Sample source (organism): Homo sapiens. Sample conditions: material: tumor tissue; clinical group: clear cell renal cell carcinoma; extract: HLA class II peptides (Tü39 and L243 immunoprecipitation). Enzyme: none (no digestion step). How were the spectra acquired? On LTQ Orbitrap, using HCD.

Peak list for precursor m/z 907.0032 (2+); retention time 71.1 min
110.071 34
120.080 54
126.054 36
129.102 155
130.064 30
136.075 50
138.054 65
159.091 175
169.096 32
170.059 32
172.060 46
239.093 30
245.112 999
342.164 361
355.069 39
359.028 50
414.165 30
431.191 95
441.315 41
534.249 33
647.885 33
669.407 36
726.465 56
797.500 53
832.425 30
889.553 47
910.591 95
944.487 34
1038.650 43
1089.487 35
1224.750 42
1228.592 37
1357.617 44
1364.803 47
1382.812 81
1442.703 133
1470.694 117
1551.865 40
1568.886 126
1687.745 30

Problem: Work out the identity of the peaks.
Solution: [(245.112, "y2 +PE"), (431.191, "y3 +W"), (441.315, "b4"), (726.465, "b6 +WV"), (797.500, "b7 +A"), (910.591, "b8 +I"), (1038.650, "b9 +Q"), (1224.750, "b11 +SV"), (1382.812, "b13 +SA"), (1568.886, "b14 +W"), (647.885, "b12-NH3^2"), (1364.803, "b13-H2O"), (1551.865, "b14-NH3"), (159.091, "immonium W")]

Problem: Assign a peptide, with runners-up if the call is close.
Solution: KLAKWVAIQSVSAWPE
Reliability: firm, 99%